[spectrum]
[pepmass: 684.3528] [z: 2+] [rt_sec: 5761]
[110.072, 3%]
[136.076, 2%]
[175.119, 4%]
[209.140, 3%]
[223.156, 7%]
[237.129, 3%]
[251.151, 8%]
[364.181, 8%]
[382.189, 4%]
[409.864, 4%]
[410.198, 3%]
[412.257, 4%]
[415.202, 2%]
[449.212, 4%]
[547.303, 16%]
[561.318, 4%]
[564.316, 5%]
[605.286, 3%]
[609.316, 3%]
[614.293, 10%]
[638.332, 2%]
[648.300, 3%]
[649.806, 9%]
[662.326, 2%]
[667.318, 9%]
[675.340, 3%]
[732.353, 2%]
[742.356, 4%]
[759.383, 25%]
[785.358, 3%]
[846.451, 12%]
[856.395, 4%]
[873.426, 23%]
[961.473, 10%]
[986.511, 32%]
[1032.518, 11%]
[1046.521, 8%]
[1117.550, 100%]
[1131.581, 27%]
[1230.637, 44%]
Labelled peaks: 1117.55: y9, 1230.64: y10, 986.51: y8, 759.38: y6, 873.43: y7, 547.30: y4, 251.15: b2, 364.18: b3-H2O, 223.16: a2, 175.12: y1, 856.40: y7-NH3, 742.36: y6-NH3, 382.19: b3, 110.07: imm. H, 675.34: precursor-H2O 2+, 609.32: b5, 662.33: y5
Proposed peptide: HLMLNPDIC(cam)VR, 99%
Precursor mass error: +4.4 ppm
Share of listed intensity explained: 67%
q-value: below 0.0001

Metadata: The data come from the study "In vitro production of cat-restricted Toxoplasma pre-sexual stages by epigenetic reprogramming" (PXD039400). The study's record names Homo sapiens and Toxoplasma gondii RH. The study tests whether the transcription factors AP2XII-1 and AP2XI-2 repress merozoite genes in Toxoplasma tachyzoites. Human fibroblasts were infected with an RH strain in which both factors carry auxin-inducible degrons. The cells were treated with indole-3-acetic acid for 24, 32 or 48 h or mock-treated, and whole-proteome changes were measured in three biological replicates per condition. Protease for the digest: trypsin. The instrument was Q Exactive HF.